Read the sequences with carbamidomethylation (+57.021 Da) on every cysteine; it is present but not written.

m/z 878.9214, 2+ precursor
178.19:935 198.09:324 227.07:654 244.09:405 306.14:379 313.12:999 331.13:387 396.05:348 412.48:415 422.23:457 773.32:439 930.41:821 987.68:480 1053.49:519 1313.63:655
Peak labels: 227.07: b2-NH3, 244.09: b2, 313.12: b3-H2O, 331.13: b3, 422.23: y3, 1053.49: y10, 1313.63: y12
What it could be:
- DQSLFLSADEGATFQK (confidence 0.90)
Modifications: none | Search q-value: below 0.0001 | Protein's organism: Homo sapiens

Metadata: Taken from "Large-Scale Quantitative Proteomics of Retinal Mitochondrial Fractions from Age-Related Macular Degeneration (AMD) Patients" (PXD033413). Sample origin: Homo sapiens. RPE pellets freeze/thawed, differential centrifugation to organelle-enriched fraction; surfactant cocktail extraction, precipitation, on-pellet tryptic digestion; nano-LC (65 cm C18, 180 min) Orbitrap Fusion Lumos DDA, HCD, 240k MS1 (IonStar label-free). Conditions of this sample: material: retinal pigment epithelium, organelle-enriched fraction; clinical group: no AMD (Minnesota Grading System stage 1). Proteins were proteolysed with trypsin. MS instrument: Orbitrap Fusion Lumos.